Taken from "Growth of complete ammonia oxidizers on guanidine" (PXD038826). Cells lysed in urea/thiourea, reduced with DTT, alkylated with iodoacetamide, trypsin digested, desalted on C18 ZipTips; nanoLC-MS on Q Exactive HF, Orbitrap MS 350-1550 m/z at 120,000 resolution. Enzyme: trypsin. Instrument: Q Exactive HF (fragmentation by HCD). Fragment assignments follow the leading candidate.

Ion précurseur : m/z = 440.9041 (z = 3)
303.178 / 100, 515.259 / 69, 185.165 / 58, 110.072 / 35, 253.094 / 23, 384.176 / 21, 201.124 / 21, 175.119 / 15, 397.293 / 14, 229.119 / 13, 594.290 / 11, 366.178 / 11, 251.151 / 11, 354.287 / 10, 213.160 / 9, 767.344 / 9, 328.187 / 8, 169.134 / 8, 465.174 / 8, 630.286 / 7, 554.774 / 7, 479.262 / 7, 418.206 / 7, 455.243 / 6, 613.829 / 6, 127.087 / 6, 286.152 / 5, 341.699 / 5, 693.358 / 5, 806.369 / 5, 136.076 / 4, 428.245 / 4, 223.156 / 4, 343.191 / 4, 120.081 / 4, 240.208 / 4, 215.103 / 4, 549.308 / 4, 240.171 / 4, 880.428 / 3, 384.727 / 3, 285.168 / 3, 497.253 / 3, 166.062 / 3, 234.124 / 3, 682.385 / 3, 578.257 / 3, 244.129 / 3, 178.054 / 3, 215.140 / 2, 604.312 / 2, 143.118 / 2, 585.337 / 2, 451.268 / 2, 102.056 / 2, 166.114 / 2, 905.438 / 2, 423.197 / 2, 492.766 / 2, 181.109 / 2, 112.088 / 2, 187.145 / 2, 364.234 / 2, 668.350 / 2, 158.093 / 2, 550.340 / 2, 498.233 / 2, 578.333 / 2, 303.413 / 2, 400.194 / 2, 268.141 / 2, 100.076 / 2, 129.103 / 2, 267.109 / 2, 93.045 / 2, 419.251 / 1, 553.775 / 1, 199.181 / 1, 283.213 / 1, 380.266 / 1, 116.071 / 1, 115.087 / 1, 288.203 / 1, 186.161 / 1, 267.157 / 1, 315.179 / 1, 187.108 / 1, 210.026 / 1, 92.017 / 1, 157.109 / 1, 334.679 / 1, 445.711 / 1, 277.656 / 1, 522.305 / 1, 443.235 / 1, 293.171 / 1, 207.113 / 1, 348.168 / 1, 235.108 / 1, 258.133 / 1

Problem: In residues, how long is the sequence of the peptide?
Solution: Number of residues: 11.

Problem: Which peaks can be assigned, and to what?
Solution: y2 (303.178), y4 (515.259), a2 (185.165), imm(H) (110.072), HD internal (253.094), y6 2+ (384.176), DI-CO internal (201.124), y1 (175.119), DI internal (229.119), LHD internal (366.178), LH internal (251.151), b2 (213.160), y6 (767.344), b3 (328.187), HDPD internal (465.174), y5 (630.286), y9 2+ (554.774), DILH internal (479.262), y3 (418.206), y2-NH3 (286.152), LH-CO internal (223.156), VD internal (215.103), y7 (880.428), y2-H2O (285.168), y10 2+ (604.312), imm(R-NH3) (112.088), ILH internal (364.234), y1-NH3 (158.093), y4-NH3 (498.233), y3-H2O (400.194), VD-CO internal (187.108), y1-H2O (157.109), y4 2+ (258.133)

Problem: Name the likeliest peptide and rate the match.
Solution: LVDILHDPDQR 0.99

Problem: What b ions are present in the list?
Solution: b2 and b3.

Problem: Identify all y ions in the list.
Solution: y1, y2, y3, y4, y5, y6, y7, y9 and y10.

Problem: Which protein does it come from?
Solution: Ammonia monooxygenase, subunit B (amoB, A0A0S4KWM9), residues 377 to 387.

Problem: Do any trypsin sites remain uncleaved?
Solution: No missed cleavages.